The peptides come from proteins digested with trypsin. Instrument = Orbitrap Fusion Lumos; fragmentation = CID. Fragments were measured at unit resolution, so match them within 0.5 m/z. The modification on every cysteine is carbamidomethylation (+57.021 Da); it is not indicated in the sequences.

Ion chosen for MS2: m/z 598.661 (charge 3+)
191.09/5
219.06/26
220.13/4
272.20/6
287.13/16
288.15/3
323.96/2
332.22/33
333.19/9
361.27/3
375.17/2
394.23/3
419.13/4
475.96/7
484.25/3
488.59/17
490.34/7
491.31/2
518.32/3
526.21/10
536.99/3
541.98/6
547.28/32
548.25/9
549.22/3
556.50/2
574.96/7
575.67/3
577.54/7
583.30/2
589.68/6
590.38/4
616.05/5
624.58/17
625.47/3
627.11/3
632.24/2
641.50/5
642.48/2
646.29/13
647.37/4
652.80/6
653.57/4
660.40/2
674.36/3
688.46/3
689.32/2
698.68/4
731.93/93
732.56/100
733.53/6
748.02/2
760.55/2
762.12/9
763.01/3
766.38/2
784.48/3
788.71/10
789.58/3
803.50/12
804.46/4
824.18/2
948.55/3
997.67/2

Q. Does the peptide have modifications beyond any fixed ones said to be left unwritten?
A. No.

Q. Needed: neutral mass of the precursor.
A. Neutral mass: 1792.961 Da; formula: (m/z − 1.00728) × 3.

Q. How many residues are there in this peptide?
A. Peptide length = 18 residues.

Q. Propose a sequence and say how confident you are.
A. FAIPLVGGHVGGANELSR
Confidence in the match: 99%
Competing matches: none

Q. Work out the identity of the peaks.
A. 731.93 y_15 2+ | 332.22 b_3 | 219.06 b_2 | 488.59 y_15 3+ | 646.29 b_14 2+ | 803.50 y_8 | 526.21 y_16 3+ | 788.71 y_16 2+ | 191.09 a_2 | 641.50 b_6 | 804.46 y_8 isotope | 824.18 y_17 2+ | 375.17 y_3 | 642.48 b_6 isotope

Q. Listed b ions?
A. b2, b3, b6 and b14.

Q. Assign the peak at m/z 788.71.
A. Peak at m/z 788.71, assigned y_16 2+: the last 16 residues (IPLVGGHVGGANELSR), charge 2+.